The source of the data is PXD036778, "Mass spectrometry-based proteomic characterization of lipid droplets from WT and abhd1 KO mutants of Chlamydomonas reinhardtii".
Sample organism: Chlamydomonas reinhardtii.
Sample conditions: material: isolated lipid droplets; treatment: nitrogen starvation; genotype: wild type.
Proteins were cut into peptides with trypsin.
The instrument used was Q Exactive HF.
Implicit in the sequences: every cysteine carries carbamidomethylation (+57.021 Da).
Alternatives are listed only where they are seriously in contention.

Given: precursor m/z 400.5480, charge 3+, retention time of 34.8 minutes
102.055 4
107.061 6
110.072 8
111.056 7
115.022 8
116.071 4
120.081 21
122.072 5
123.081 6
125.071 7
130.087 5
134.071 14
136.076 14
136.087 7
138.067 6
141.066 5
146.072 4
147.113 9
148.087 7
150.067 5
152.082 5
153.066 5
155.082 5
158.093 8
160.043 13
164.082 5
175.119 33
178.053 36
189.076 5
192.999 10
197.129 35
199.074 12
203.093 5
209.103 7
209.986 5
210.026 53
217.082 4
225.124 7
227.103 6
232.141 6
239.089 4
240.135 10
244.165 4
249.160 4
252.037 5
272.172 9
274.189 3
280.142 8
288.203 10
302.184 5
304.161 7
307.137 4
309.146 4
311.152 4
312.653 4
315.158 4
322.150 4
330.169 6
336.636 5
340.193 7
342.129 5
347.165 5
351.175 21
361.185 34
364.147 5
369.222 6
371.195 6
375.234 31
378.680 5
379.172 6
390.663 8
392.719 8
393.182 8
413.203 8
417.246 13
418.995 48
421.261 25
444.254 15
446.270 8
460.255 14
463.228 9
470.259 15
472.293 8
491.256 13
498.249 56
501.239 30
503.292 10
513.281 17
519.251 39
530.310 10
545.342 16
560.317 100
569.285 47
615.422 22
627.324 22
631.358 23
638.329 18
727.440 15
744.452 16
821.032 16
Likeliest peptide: HAAAFAAGGASLR 0.99
PTMs: none; Molecular formula: C52H82N18O15; Error: +1.2 ppm; Bond coverage: 11 of 12; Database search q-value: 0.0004; Source protein: Uncharacterized protein (CHLRE_16g673505v5, A8J3C5); Species: Chlamydomonas reinhardtii; Precursor neutral mass: 1198.622 Da
Peaks accounted for:
  175.119 y1
  288.203 y2
  375.234 y3
  446.270 y4
  503.292 y5
  560.317 y6
  631.358 y7
  209.103 b2
  280.142 b3
  351.175 b4
  498.249 b5
  569.285 b6
  413.203 b10^2
  158.093 y1-NH3
  361.185 internal-AAAF
  110.072 H immonium
  120.081 F immonium